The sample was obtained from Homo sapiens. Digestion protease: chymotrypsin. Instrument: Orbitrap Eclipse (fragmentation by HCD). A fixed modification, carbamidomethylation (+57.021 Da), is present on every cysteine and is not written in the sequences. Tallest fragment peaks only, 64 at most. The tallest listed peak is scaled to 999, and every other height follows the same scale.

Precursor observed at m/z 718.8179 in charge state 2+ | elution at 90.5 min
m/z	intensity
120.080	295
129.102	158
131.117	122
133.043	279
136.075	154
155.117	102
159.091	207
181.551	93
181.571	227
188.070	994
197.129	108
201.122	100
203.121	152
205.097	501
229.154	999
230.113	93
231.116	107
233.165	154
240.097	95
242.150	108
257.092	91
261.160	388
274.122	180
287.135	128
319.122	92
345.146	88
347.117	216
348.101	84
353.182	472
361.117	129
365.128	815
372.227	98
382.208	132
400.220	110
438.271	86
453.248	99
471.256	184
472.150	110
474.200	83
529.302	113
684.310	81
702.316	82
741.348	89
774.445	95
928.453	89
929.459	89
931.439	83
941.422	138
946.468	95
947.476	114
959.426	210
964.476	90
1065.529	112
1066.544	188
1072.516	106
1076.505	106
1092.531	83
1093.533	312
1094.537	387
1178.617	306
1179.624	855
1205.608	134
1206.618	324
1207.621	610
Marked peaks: 205.097 -> y1 +W, 365.128 -> y2 +C, 230.113 -> b3 +GAT, 287.135 -> b4 +G, 400.220 -> b5 +L, 471.256 -> b6 +A, 959.426 -> b10, 1072.516 -> b11 +L, 347.117 -> y2-18, 382.208 -> b5-18, 453.248 -> b6-18, 941.422 -> b10-18, 372.227 -> a5, 242.150 -> int. GLA, 361.117 -> int. CAE, 474.200 -> int. CAEL, 133.043 -> imm. C(cam), 159.091 -> imm. W
Top candidate: GATGLAQCAELCW (99%)
Calculated monoisotopic mass: 1435.6224 Da; Error: -0.8 ppm; Bond coverage: 7 of 12; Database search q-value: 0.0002; Precursor neutral mass: 1435.621 Da; Order taken from the database: G1-T3, Q7-E10